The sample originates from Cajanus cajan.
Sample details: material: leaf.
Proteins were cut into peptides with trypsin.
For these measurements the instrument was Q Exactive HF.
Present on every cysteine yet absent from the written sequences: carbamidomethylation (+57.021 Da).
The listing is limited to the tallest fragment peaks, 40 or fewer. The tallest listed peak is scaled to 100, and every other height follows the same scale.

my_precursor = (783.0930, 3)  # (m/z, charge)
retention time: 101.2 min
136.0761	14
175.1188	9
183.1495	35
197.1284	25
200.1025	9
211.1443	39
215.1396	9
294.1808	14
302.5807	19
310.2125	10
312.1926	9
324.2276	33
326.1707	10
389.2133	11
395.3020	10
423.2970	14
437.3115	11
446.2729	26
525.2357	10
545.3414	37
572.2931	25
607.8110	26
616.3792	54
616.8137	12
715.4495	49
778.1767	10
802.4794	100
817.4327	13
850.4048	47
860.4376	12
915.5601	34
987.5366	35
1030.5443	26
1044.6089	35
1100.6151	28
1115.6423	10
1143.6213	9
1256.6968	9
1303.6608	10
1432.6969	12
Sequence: AQTSHPLDPLTAAEISVAVATVR (very high, 99%)
Modifications: none
Molecular formula: C102H171N29O34
Error: +1.2 ppm
Explained intensity: 71%
Bond coverage: 12 of 22
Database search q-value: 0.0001
Protein match: Amine oxidase (KK1_028905, A0A151S3I0)
Position in protein: 4-26
Protein's organism: Cajanus cajan
Observed mass: 2346.257 Da
Stretches of unproven order: A1-Q2, T3-H5, P6-D8, P9-A12, A20-V22
Annotated peaks: y1 +R = 175.1188 | y4 +ATV = 446.2729 | y5 +V = 545.3414 | y6 +A = 616.3792 | y7 +V = 715.4495 | y8 +S = 802.4794 | y9 +I = 915.5601 | y10 +E = 1044.6089 | y11 +A = 1115.6423 | b2 +AQ = 200.1025 | b5 +TSH = 525.2357 | b8 +PLD = 850.4048 | b12^2 = 616.8137 | b13 +A = 1303.6608 | b14 +E = 1432.6969 | b11-18^2 = 572.2931 | b12-18^2 = 607.8110 | internal PL-28 = 183.1495 | internal LT-18 = 197.1284 | internal PL = 211.1443 | internal LT = 215.1396 | internal PLT-18 = 294.1808 | internal PLT = 312.1926 | internal PLD = 326.1707